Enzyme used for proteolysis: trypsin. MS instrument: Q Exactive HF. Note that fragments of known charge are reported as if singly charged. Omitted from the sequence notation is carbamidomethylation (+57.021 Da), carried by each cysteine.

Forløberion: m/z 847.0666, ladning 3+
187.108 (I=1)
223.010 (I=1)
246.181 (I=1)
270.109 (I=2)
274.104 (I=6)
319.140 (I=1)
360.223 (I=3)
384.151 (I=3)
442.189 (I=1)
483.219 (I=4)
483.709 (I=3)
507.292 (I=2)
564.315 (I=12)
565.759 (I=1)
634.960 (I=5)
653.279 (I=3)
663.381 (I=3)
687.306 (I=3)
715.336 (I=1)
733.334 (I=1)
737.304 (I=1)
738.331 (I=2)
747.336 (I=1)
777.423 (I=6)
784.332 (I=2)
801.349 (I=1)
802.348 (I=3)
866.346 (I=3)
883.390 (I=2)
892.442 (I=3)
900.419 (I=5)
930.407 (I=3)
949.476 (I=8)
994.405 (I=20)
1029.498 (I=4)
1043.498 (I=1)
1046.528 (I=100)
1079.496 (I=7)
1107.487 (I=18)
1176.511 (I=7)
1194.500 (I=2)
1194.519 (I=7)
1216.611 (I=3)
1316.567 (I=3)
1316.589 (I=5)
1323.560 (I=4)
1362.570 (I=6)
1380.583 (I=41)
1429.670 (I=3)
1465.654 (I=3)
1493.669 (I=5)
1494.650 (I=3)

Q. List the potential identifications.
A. SVEM[Oxidation]HHEQLSEGLPGDNVGFNVK [99%]

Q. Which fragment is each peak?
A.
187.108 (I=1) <b2>
223.010 (I=1) <n/a>
246.181 (I=1) <y2>
270.109 (I=2) <PGD internal>
274.104 (I=6) <SEG internal>
319.140 (I=1) <GFN internal>
360.223 (I=3) <y3>
384.151 (I=3) <PGDN internal>
442.189 (I=1) <n/a>
483.219 (I=4) <PGDNV internal>
483.709 (I=3) <n/a>
507.292 (I=2) <y4>
564.315 (I=12) <y5>
565.759 (I=1) <n/a>
634.960 (I=5) <n/a>
653.279 (I=3) <b11-H2O^2>
663.381 (I=3) <y6>
687.306 (I=3) <n/a>
715.336 (I=1) <n/a>
733.334 (I=1) <n/a>
737.304 (I=1) <b6>
738.331 (I=2) <b13-H2O^2>
747.336 (I=1) <b13^2>
777.423 (I=6) <y7>
784.332 (I=2) <n/a>
801.349 (I=1) <n/a>
802.348 (I=3) <b7-CH4SO>
866.346 (I=3) <b7>
883.390 (I=2) <n/a>
892.442 (I=3) <y8>
900.419 (I=5) <n/a>
930.407 (I=3) <b8-CH4SO>
949.476 (I=8) <y9>
994.405 (I=20) <b8>
1029.498 (I=4) <y10-NH3>
1043.498 (I=1) <n/a>
1046.528 (I=100) <y10>
1079.496 (I=7) <a9>
1107.487 (I=18) <b9>
1176.511 (I=7) <b10-H2O>
1194.500 (I=2) <n/a>
1194.519 (I=7) <b10>
1216.611 (I=3) <n/a>
1316.567 (I=3) <n/a>
1316.589 (I=5) <b12-CH4SO>
1323.560 (I=4) <b11>
1362.570 (I=6) <b12-H2O>
1380.583 (I=41) <b12>
1429.670 (I=3) <b13-CH4SO>
1465.654 (I=3) <n/a>
1493.669 (I=5) <b13>
1494.650 (I=3) <n/a>

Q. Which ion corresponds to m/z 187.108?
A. The peak at m/z 187.108 comes from b2, that is, the first 2 residues (SV), charge 1+.